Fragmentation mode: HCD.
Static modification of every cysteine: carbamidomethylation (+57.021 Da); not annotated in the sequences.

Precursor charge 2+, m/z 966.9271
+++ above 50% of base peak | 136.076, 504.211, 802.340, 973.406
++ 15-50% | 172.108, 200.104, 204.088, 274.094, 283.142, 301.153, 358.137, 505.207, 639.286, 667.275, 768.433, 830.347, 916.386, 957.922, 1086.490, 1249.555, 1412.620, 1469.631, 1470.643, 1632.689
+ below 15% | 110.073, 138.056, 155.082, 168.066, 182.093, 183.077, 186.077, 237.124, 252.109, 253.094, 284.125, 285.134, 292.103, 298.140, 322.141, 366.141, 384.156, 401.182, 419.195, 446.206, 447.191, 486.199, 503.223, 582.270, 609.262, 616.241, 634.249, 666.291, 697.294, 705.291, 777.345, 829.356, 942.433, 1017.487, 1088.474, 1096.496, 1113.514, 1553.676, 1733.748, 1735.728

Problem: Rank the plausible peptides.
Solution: QATYGYYLGNPAEFHDS (confidence 99%)

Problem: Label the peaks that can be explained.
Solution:
110.073: imm(H)
136.076: imm(Y)
172.108: a2
182.093: b2-H2O
183.077: b2-NH3
200.104: b2
253.094: HD internal
283.142: b3-H2O
284.125: b3-NH3
285.134: FH internal
298.140: PAE internal
301.153: b3
322.141: TYG internal
358.137: y3
384.156: YGY internal
446.206: b4-H2O
447.191: b4-NH3
503.223: b5-H2O
504.211: b5-NH3
505.207: y4
582.270: PAEFH internal
616.241: y5-H2O
634.249: y5
666.291: b6-H2O
667.275: b6-NH3
697.294: PAEFHD internal
705.291: y6
802.340: y7
829.356: b7-H2O
830.347: b7-NH3
916.386: y8
942.433: b8-H2O
957.922: precursor-H2O++
973.406: y9
1086.490: y10
1113.514: b10-H2O
1249.555: y11
1412.620: y12
1469.631: y13
1470.643: y13 13C
1632.689: y14
1733.748: y15

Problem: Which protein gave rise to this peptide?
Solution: Reticulocalbin-1 (RCN1, Q15293), residues 142 to 158.